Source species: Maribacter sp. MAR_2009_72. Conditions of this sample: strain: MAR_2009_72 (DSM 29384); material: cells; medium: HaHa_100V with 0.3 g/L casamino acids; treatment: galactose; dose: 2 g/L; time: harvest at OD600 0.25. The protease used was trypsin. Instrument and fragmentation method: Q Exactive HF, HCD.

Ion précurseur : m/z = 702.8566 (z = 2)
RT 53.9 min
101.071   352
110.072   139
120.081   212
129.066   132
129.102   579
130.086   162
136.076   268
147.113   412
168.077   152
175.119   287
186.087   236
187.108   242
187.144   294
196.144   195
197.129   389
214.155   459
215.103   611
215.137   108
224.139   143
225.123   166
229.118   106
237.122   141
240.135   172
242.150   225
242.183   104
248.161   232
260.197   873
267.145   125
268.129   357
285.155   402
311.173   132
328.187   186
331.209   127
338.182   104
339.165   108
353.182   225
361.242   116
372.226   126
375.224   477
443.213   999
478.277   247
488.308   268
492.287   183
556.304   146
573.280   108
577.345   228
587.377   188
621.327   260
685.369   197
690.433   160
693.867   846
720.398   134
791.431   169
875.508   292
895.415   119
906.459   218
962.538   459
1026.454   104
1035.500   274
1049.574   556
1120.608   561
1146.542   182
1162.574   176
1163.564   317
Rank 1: QIQEDAVEMLTK [99%]
Molecular formula: C59H101N15O22S; Monoisotopic mass: 1403.6966 Da; Mass error: +1.4 ppm; Explained intensity: 30%; Bonds covered: 10 of 11; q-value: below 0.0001; Observed mass: 1403.699 Da; Order not shown by the fragments: Q1-I2
Assigned peaks:
- y1, 147.113
- y2, 248.161
- y3, 361.242
- y4, 492.287
- y5, 621.327
- y6, 720.398
- y7, 791.431
- y8, 906.459
- y9, 1035.500
- y10, 1163.564
- b2, 242.150
- y1-H2O, 129.102
- y1-NH3, 130.086
- y10-NH3, 1146.542
- y10-H2O^2, 573.280
- b2-H2O, 224.139
- b2-NH3, 225.123
- b3-NH3, 353.182
- b8-H2O, 895.415
- b9-H2O, 1026.454
- a1, 101.071
- a2, 214.155
Probably mixed in: QGVASSGQIVFGVR (2+, m/z 702.89): y1 175.119, b2 186.087, b3 285.155, y3 331.209, y4 478.277, y5 577.345, y6 690.433, y8 875.508, y9 962.538, y10 1049.574, y11 1120.608